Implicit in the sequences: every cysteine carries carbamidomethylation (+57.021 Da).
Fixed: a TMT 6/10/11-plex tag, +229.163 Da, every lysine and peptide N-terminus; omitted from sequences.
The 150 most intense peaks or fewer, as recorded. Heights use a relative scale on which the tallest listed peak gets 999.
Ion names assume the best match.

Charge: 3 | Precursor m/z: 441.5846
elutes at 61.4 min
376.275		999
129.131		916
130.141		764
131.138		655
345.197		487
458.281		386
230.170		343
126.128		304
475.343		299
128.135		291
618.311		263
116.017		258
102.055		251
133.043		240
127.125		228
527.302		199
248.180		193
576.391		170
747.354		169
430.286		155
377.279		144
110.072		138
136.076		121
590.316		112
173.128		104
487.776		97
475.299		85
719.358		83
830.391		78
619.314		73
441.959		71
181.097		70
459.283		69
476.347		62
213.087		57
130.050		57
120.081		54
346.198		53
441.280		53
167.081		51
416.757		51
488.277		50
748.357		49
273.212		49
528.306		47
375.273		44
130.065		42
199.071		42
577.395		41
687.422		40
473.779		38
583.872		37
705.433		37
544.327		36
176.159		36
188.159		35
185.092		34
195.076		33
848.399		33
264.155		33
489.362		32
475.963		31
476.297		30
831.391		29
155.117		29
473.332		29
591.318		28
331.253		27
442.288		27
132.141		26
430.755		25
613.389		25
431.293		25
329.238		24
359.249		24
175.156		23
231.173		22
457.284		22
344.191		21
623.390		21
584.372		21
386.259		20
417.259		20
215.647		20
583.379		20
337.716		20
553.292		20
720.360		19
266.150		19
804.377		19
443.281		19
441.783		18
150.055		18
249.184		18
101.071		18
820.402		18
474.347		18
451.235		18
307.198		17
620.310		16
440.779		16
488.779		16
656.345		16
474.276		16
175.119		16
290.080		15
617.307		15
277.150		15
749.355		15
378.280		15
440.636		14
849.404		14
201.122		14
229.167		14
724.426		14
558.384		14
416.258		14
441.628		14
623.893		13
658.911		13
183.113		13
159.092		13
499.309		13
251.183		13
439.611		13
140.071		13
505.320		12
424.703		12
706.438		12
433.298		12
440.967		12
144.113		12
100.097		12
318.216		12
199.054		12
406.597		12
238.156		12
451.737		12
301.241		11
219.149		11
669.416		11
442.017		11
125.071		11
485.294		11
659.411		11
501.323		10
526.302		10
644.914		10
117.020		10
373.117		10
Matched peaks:
376.275 → y1
475.343 → y2
576.391 → y3
705.433 → y4
345.197 → b1
458.281 → b2
618.311 → b3
747.354 → b4
848.399 → b5
359.249 → y1-NH3
558.384 → y3-H2O
687.422 → y4-H2O
830.391 → b5-H2O
430.286 → a2
590.316 → a3
719.358 → a4
820.402 → a5
173.128 → int TV-CO
183.113 → int TV-H2O
201.122 → int TV
290.080 → int CE
102.055 → immonium E
133.043 → immonium C(cam)
230.170 → whole tag
126.128 → reporter ion
127.125 → reporter ion
128.135 → reporter ion
129.131 → reporter ion
130.141 → reporter ion
131.138 → reporter ion
132.141 → reporter ion 13C
231.173 → whole tag 13C
346.198 → b1 13C
377.279 → y1 13C
378.280 → y1 13C2
431.293 → a2 13C
459.283 → b2 13C
476.347 → y2 13C
577.395 → y3 13C
591.318 → a3 13C
619.314 → b3 13C
706.438 → y4 13C
720.360 → a4 13C
748.357 → b4 13C
749.355 → b4 13C2
831.391 → b5-H2O 13C
849.404 → b5 13C
Rank 1: DLCETVK (confidence 99%)
Modified residues: only the fixed ones | Elemental formula: C51[13C]8H101N11[15N]2O18S | Calculated mass: 1321.7317 Da | Cleavages seen: 6 of 6 | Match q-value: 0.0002 | Precursor neutral mass: 1321.732 Da

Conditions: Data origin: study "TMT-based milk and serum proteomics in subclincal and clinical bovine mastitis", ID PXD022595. The sample is from Bos taurus. Sample conditions: material: serum. The peptides come from proteins digested with trypsin. Spectrometer: Q Exactive.